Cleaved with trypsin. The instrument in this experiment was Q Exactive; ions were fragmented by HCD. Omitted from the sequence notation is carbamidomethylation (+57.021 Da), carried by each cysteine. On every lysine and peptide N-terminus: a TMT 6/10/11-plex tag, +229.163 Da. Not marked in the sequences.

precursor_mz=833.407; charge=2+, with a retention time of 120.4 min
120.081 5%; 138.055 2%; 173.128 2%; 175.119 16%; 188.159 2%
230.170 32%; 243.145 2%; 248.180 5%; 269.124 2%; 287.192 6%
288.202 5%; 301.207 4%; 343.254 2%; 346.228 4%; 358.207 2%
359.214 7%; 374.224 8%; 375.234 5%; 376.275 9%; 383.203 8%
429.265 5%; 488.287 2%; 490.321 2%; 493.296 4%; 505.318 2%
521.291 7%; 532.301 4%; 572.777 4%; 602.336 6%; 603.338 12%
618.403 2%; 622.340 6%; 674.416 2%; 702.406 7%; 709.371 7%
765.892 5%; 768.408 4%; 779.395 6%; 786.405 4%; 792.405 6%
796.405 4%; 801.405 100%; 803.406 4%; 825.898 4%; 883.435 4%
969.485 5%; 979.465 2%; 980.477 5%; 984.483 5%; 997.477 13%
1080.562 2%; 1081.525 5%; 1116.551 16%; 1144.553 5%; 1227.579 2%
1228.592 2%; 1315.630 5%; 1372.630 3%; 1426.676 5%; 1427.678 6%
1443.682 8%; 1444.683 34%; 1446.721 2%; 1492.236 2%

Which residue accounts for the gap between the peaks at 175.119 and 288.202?
The gap comes to 113.083. The residue that fits is leucine or isoleucine (L/I), residue mass 113.084.

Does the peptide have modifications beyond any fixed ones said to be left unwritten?
Yes, record oxidation on M10.

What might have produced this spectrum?
GSFTSSSNFM[Oxidation]SIR
Confidence: 0.99

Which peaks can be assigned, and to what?
ion	m/z
imm(F)	120.081
y1	175.119
whole tag	230.170
b1	287.192
y2	288.202
a2	346.228
y3-NH3	358.207
b2	374.224
y3	375.234
a3	493.296
b3	521.291
b4	622.340
b5	709.371
a6	768.408
b6	796.405
precursor-CH4SO²⁺	801.405
b7	883.435
a8	969.485
b8-H2O	979.465
y9-CH4SO	980.477
b8	997.477
y10-CH4SO	1081.525
a9	1116.551
b9	1144.553
b10-CH4SO	1227.579
y11-CH4SO	1228.592
y12-CH4SO	1315.630

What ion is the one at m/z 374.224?
m/z 374.224 is due to b2, that is, the first 2 residues (GS), charge 1+.

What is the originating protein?
Scavenger receptor cysteine-rich domain-containing protein DMBT1 (DMBT1, Q9UGM3), residues 2086 to 2098.